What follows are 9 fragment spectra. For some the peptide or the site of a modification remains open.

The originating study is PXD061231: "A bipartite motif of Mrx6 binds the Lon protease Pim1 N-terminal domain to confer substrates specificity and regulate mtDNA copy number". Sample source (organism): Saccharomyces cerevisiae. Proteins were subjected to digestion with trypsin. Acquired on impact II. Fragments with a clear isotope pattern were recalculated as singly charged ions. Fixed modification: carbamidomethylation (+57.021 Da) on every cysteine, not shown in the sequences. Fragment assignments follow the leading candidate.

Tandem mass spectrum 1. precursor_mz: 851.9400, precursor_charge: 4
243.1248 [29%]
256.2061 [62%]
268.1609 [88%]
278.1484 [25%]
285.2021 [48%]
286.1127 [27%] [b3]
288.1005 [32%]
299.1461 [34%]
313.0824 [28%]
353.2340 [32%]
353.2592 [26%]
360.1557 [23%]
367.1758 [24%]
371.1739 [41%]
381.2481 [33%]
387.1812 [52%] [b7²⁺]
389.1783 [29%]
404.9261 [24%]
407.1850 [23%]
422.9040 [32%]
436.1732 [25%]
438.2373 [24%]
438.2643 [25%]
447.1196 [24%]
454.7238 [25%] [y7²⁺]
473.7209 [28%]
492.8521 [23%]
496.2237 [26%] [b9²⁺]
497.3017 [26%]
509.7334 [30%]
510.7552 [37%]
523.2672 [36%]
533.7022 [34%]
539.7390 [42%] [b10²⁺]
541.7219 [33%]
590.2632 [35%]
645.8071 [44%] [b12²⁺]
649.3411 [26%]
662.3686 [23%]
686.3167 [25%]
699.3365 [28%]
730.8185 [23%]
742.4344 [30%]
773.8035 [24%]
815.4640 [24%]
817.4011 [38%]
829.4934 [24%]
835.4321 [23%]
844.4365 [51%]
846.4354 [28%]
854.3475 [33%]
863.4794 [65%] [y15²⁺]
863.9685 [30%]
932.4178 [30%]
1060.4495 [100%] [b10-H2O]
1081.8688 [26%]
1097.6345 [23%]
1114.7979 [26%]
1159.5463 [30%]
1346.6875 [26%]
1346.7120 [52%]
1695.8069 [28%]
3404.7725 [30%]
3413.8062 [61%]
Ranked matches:
1. NGNKPDFMSSVIWTTPLGLPIVQPYREESK picked at isotope +1 - 60%
Observed mass: 3403.731 Da (M+1 peak)

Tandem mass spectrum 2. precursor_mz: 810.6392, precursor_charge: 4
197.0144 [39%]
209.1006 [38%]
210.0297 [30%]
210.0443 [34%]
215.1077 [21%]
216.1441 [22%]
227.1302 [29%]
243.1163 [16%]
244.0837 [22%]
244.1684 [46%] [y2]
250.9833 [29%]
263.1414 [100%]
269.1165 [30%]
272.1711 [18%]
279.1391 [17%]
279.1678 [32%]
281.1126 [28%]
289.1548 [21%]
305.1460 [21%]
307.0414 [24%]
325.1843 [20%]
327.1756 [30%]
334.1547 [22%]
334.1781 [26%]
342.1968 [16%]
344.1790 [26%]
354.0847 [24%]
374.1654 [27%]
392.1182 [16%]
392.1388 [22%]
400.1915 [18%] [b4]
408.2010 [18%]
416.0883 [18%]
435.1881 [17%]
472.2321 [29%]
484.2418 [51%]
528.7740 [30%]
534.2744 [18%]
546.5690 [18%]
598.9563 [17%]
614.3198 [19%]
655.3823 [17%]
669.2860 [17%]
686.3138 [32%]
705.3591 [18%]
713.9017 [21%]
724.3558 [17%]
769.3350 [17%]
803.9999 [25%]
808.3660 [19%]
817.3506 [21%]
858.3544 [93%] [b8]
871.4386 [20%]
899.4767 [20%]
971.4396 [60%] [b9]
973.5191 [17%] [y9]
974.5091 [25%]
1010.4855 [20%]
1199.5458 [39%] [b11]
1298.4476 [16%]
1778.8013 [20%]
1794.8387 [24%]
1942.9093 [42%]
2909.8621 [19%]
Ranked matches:
1. GDARVEDDLLDVFNSSM[Oxidation]EQKPVNFNGTPK picked at isotope +1 - 35%
2. GDARVEDDLLDVFN[Deamidated]SSM[Oxidation]EQKPVNFNGTPK - 15%
Deamidation and a 13C precursor both add about 1 Da.
Observed mass: 3238.528 Da (M+1 peak)

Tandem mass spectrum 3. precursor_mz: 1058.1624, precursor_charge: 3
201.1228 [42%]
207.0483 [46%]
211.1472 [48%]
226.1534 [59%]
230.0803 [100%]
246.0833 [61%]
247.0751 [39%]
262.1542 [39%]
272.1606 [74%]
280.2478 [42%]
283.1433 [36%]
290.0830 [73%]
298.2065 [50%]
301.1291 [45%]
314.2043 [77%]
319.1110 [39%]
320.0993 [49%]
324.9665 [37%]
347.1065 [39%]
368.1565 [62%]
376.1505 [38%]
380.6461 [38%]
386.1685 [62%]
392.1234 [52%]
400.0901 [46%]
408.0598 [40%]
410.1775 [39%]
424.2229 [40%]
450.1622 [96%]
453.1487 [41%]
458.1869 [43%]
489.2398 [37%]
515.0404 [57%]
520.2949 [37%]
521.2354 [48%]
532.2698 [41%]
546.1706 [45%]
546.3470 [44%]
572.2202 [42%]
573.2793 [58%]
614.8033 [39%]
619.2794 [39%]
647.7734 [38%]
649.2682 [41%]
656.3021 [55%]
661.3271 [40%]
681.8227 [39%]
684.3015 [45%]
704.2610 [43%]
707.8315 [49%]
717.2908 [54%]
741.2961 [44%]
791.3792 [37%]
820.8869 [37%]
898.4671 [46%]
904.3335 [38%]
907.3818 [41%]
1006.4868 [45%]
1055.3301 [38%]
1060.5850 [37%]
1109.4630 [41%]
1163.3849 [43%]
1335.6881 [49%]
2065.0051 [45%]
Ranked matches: unknown
Observed mass: 3171.465 Da

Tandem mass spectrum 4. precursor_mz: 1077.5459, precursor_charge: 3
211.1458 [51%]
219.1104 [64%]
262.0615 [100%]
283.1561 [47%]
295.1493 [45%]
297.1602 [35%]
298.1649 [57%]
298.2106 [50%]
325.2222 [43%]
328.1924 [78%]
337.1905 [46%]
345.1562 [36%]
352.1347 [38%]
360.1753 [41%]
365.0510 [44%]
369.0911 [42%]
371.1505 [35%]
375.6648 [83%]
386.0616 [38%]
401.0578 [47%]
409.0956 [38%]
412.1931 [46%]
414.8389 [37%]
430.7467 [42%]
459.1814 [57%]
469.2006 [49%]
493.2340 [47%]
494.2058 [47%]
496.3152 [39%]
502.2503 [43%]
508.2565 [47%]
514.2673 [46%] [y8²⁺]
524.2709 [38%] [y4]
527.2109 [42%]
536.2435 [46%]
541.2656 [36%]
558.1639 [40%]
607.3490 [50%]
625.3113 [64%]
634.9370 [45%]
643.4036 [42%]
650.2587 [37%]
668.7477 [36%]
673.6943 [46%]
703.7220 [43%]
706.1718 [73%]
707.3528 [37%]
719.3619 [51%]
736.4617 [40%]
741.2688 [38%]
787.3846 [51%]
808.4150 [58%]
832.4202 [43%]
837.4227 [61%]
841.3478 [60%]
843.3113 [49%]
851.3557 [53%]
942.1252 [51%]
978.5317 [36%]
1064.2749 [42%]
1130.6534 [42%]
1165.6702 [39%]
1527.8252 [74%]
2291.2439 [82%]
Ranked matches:
1. HIFNWLNHSPKPSRDM[Oxidation]INREFAMAFR - 25%
2. QFM[Oxidation]ASCVPPILSNGEIAPIENLIVSDPSSK picked at isotope +1 - 10%
3. QFM[Oxidation]ASCVPPILSN[Deamidated]GEIAPIENLIVSDPSSK - 5%
Observed mass: 3229.616 Da

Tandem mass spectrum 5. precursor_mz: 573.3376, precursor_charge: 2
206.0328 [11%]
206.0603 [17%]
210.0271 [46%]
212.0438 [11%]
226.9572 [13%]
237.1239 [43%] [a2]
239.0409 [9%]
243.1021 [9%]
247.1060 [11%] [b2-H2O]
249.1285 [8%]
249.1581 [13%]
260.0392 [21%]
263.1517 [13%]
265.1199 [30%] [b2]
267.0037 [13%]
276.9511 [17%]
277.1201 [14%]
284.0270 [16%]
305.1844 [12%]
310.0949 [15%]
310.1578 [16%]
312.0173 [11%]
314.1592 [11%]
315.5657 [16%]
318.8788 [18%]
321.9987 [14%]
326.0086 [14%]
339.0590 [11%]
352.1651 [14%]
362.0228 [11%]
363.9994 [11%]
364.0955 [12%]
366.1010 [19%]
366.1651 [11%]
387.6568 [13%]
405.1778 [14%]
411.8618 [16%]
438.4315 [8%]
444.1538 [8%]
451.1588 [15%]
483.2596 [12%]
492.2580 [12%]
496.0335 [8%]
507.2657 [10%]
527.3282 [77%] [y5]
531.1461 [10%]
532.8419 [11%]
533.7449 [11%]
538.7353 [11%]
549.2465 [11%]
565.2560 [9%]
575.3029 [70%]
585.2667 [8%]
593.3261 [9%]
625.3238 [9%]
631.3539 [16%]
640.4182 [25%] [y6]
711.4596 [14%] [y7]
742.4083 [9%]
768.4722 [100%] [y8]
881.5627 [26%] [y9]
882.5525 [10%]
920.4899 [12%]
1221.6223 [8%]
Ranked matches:
1. TYIGALPGRVV - 99%
Chemical formula: C53H88N14O14 | Observed mass: 1144.661 Da | Peptide ends: one end was not made by the enzyme | Residues the ladder does not order: T1-Y2, P7-V11

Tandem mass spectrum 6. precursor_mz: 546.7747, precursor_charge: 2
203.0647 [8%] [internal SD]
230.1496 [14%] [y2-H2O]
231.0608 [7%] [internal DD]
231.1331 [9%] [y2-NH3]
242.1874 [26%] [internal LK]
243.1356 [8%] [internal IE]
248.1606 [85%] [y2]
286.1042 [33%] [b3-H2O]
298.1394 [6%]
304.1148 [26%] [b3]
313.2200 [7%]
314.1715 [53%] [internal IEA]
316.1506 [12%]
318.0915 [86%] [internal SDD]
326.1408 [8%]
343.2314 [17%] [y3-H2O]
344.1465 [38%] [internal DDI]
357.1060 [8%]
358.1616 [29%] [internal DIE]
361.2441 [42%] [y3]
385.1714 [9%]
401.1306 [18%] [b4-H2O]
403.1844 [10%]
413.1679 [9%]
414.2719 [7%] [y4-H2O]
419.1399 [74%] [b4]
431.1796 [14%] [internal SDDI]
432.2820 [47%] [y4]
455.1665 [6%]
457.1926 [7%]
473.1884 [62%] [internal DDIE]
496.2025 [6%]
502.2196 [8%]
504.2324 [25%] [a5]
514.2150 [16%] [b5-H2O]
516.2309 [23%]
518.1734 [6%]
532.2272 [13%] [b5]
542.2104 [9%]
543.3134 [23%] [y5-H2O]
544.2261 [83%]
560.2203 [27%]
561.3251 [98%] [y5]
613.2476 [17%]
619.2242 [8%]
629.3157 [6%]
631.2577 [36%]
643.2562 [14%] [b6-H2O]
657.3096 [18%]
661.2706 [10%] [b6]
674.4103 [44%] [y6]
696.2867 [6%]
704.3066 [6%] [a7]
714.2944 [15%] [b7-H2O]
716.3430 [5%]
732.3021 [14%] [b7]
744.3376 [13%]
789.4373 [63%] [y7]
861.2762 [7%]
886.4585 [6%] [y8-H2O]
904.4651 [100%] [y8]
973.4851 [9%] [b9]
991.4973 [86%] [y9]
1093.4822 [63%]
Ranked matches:
1. TSDDIEALKT - 99%
Chemical formula: C45H77N11O20 | Observed mass: 1091.535 Da | Peptide ends: one end was not made by the enzyme | Residues the ladder does not order: none

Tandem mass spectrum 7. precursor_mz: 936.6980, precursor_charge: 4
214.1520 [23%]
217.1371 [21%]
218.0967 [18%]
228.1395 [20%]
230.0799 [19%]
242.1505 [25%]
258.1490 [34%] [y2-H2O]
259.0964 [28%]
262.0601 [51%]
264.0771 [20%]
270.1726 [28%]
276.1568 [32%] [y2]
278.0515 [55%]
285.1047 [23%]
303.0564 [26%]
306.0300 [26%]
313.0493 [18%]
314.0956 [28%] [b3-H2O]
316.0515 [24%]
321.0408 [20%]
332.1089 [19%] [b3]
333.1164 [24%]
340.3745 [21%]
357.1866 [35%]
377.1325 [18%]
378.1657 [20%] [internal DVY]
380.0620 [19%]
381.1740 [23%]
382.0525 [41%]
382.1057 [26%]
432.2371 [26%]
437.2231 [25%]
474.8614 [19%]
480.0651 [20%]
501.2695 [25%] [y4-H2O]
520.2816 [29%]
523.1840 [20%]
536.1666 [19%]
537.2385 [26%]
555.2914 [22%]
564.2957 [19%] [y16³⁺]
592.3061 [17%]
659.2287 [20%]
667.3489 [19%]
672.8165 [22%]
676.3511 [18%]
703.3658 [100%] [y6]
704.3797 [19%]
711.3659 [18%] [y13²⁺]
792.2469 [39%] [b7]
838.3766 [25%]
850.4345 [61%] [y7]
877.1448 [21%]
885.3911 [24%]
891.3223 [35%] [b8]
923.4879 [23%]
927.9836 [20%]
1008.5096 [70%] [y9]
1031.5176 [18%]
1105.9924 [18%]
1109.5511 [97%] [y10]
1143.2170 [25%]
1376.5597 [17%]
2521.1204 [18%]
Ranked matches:
1. N[Deamidated]SEEDTDVITDKNDVYDVGVLAQITSAFPSKDEK - 85%
Chemical formula: C160H251N39O64 | Observed mass: 3742.763 Da | Residues the ladder does not order: N1-E3, E4-D7, I9-V18, G19-L21, A22-I24, S26-A27, P29-D32, E33-K34

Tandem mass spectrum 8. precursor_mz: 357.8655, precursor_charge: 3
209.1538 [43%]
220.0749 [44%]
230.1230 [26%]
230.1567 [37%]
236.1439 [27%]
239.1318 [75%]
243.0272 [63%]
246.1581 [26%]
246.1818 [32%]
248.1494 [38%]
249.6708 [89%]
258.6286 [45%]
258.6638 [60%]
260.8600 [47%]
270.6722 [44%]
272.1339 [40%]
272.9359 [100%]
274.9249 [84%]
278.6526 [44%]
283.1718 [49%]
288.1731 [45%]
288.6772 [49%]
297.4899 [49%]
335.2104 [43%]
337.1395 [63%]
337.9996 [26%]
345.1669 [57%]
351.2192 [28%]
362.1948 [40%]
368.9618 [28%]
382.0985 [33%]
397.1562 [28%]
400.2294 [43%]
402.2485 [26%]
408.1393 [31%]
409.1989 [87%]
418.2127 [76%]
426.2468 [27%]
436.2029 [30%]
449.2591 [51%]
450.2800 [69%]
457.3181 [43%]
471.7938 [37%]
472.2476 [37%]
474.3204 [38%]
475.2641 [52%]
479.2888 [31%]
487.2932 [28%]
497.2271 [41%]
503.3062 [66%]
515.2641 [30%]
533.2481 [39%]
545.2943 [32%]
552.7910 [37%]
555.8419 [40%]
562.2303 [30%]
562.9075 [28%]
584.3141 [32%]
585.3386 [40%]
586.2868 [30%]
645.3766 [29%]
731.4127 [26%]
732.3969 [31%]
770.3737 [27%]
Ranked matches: unknown
Observed mass: 1070.575 Da

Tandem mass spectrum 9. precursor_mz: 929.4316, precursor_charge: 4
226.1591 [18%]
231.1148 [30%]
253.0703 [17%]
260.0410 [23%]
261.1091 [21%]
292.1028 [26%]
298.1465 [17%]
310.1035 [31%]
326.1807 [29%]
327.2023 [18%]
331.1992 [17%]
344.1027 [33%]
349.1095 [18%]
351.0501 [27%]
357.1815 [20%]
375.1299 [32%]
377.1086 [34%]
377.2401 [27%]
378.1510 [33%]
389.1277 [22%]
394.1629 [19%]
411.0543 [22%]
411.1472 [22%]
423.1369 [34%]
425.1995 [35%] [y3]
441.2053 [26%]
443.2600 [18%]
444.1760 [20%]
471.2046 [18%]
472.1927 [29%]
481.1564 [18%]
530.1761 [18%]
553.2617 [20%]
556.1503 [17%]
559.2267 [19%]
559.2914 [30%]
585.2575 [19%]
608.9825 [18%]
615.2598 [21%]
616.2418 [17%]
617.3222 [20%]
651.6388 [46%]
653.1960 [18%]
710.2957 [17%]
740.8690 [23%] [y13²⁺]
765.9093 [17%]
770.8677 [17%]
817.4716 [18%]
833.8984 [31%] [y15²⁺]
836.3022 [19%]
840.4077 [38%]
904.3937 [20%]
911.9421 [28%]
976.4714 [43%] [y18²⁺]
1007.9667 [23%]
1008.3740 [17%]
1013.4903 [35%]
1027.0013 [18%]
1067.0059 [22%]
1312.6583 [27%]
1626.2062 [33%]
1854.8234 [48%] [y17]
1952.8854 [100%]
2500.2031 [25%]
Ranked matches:
1. QNSTPDDTVGCFDLLVPGMGEIIGGSLREDDYDK picked at isotope +1 - 30%
2. QN[Deamidated]STPDDTVGCFDLLVPGMGEIIGGSLREDDYDK - 5%
Deamidation and a 13C precursor both add about 1 Da.
Observed mass: 3713.697 Da (M+1 peak)